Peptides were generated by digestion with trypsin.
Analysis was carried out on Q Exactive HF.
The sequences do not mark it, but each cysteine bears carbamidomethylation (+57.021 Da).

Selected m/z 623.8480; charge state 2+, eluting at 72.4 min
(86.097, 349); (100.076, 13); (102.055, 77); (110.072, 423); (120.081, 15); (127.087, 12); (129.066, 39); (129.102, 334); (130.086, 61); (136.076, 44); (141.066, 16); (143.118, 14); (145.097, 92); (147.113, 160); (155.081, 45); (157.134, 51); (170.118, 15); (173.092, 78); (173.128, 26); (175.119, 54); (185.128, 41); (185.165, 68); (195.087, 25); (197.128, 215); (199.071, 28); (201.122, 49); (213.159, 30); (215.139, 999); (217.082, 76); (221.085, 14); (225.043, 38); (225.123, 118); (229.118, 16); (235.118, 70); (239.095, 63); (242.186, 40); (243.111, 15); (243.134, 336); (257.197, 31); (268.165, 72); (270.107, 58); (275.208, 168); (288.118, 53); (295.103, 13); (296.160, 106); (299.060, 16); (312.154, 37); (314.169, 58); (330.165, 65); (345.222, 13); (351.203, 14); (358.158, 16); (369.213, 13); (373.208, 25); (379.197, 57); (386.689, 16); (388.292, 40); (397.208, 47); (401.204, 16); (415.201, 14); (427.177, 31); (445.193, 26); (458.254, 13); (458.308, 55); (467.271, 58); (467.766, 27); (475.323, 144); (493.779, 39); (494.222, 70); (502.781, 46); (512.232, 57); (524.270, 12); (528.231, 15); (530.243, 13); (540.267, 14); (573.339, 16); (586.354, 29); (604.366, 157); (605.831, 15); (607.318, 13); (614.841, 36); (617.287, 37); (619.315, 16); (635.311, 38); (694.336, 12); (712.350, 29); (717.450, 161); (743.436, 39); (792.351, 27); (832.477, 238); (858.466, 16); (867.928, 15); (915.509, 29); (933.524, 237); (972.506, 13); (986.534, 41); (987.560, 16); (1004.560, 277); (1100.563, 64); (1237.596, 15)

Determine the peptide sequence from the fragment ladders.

Neutral mass 1245.681 Da (precursor m/z 623.8480, 2+).

With water plus a proton (19.018) as the starting point, the y ladder from the C-terminus reads:
y1 147.113: +128.095 = K
y2 275.208: +128.095 = K
y3 388.292: +113.084 = L/I
y4 475.323: +87.031 = S
y5 604.366: +129.043 = E
y6 717.450: +113.084 = L/I
y7 832.477: +115.027 = D
y8 933.524: +101.047 = T
y9 1004.560: +71.036 = A
Subtracting the last y ion from MH+: 242.13 = a gap that may be E + L/I, or K + N (this step gives no order)

b series, N-terminal residue first, counted from a proton (1.007):
b2 243.134: +242.127 = a gap that may be E + L/I, or K + N (this step gives no order)
b3 314.169: +71.035 = A
b5 530.243: +216.074 = a gap that may be D + T, or E + S (this step gives no order)

Together the steps give (242.127 Da)ATDLESLKK, with each open stretch written as its mass. Leu and Ile weigh the same, so both are written L.

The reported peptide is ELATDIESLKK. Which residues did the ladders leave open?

242.127: EL, 242.127 by calculation
Calculated mass 1245.682 Da; observed 1245.681 Da.

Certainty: secure
Identified fragments: 215.139 is a2+, 86.097 is imm(L/I), 243.134 is b2+, 129.102 is y1-H2O+, 1004.560 is y9+, 832.477 is y7+, 933.524 is y8+, 275.208 is y2+, 717.450 is y6+, 147.113 is y1+, 604.366 is y5+, 475.323 is y4+, 225.123 is b2-H2O+, 296.160 is b3-H2O+, 145.097 is int(AT-CO), 173.092 is int(AT), 102.055 is a1+, 217.082 is int(TD), 330.165 is int(TDI), 130.086 is y1-NH3+, 270.107 is int(ATD-H2O), 467.271 is y8++, 314.169 is b3+, 512.232 is b5-H2O+, 288.118 is int(ATD), 157.134 is int(LA-CO), 201.122 is int(SL), 397.208 is b4-H2O+, 502.781 is y9++, 155.081 is int(AT-H2O), 185.128 is int(LA), 242.186 is int(LK), 388.292 is y3+, 493.779 is y9-H2O++, 312.154 is int(TDI-H2O), 614.841 is p-H2O++, 257.197 is y2-H2O+, 586.354 is y5-H2O+, 915.509 is y8-H2O+, 199.071 is int(TD-H2O), 173.128 is int(SL-CO), 445.193 is int(DIES), 358.158 is int(DIE), 401.204 is int(LATD), 229.118 is int(DI), 530.243 is b5+